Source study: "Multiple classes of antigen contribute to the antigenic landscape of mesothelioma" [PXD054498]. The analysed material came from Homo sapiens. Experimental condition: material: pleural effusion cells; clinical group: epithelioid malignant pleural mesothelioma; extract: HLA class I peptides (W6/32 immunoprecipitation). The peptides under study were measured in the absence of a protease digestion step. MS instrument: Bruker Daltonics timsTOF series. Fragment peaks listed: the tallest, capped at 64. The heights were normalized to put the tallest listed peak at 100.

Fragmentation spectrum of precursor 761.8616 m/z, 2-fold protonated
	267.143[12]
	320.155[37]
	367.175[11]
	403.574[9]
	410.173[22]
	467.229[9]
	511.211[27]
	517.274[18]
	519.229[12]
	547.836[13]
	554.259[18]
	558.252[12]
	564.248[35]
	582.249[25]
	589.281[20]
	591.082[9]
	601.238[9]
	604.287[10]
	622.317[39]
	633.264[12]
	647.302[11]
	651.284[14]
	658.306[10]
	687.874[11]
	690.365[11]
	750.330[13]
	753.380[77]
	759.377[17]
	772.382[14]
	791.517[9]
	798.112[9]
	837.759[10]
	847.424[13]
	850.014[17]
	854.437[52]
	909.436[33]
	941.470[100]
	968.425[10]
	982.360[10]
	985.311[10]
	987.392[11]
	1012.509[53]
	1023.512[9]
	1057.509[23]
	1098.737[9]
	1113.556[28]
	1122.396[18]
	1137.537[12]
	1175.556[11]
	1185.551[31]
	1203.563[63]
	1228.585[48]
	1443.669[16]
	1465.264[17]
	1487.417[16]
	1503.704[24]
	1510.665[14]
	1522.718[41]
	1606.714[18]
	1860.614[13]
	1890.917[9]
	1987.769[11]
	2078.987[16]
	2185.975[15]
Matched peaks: 320.16 is y_3, 467.23 is y_4, 753.38 is y_7, 854.44 is y_8, 941.47 is y_9, 1012.51 is y_10, 1113.56 is y_11, 1228.59 is y_12, 410.17 is b_3, 511.21 is b_4, 582.25 is b_5, 1203.56 is b_11, 564.25 is b_5-H2O, 651.28 is b_6-H2O, 1185.55 is b_11-H2O, 267.14 is a_2, 554.26 is a_5, 1175.56 is a_11, 1522.72 is parent
Suggested sequence: FFDTASTGKTFPGF (0.99)
Molecular formula: C73H99N15O21 | Theoretical neutral mass: 1521.7140 Da | Precursor error: -3.5 ppm | Backbone bonds with an ion: 8 of 13 | From protein: Fibrinogen alpha chain (FGA, P02671)